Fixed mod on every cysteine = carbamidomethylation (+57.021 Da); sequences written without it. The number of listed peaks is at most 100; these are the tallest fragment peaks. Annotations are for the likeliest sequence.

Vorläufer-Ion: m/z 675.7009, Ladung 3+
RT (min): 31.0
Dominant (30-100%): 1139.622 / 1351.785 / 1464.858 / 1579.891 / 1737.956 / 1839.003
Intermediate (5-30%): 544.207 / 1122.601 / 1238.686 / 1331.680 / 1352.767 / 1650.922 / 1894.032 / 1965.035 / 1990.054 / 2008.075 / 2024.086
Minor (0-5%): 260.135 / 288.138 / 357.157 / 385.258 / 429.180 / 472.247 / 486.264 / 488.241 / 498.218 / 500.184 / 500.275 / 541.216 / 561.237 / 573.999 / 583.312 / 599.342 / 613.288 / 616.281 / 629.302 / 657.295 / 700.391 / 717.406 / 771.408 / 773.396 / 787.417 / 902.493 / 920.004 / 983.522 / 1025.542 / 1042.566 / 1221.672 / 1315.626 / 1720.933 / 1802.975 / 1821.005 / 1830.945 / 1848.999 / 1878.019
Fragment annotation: 288.138 b2; 357.157 b3-H2O; 385.258 y3; 486.264 y8++; 498.218 internal PAAEE; 561.237 b5; 920.004 y17++; 983.522 b9; 1025.542 y9-NH3; 1042.566 y9; 1122.601 y10-NH3; 1139.622 y10; 1221.672 y11-NH3; 1238.686 y11; 1351.785 y12; 1464.858 y13; 1579.891 y14; 1650.922 y15; 1720.933 y16-NH3; 1737.956 y16; 1821.005 y17-H2O; 1839.003 y17
First choice: WTSADILVPAAEETRPLR
Assignment confidence: very strong
Molecular formula: C90H145N25O28
Theoretical neutral mass: 2024.0691 Da
Precursor error: +5.8 ppm
Cleavages seen: 11 of 17
Precursor neutral mass: 2024.081 Da
Order not fixed by the main ion series: A11-R15, P16-R18

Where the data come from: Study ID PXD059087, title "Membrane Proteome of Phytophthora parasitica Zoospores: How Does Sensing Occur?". The sample is from Phytophthora nicotianae. Flagella and cell bodies separated, membrane proteins enriched (Mem-PER kit), SDS-PAGE gel bands trypsin-digested, C18 desalted; nanoElute C18 Aurora column, timsTOF Pro, positive DDA-PASEF, PEAKS label-free quantification. Digestion was done with trypsin. For these measurements the instrument was timsTOF Pro.